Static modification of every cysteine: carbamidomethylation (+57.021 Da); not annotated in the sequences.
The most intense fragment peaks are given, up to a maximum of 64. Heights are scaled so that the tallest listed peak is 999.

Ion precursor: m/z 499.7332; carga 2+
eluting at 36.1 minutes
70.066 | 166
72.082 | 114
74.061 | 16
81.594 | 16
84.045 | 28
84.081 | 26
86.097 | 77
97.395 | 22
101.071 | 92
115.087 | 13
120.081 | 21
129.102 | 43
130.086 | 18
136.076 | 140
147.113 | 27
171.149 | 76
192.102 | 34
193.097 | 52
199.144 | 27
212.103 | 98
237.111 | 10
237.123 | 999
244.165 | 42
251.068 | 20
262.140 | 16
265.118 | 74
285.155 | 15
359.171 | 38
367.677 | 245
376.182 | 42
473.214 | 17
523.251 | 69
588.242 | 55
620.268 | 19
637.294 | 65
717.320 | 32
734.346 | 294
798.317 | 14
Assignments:
| m/z | ion |
|---|---|
| 70.066 | imm(P) |
| 74.061 | a1 |
| 84.081 | imm(K-NH3) |
| 120.081 | imm(F) |
| 129.102 | y1-H2O |
| 130.086 | y1-NH3 |
| 136.076 | imm(Y) |
| 147.113 | y1 |
| 212.103 | PN internal |
| 237.123 | a2 |
| 262.140 | y2 |
| 265.118 | b2 |
| 359.171 | PNF internal |
| 367.677 | y6 2+ |
| 376.182 | y3 |
| 473.214 | PNFN internal |
| 523.251 | y4 |
| 588.242 | PNFND internal |
| 620.268 | y5-NH3 |
| 637.294 | y5 |
| 717.320 | y6-NH3 |
| 734.346 | y6 |
Call: TYPNFNDK
Probability correct: 99%
Mods: none | Matched intensity: 79% | Bonds covered: 6 of 7

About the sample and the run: Organism(s): Porites lobata. Conditions of this sample: material: coral fragment; extract: host S9 post-mitochondrial protein fraction, tryptic digest. The proteins underwent trypsin digestion. For these measurements the instrument was Q Exactive and fragmentation was done by HCD.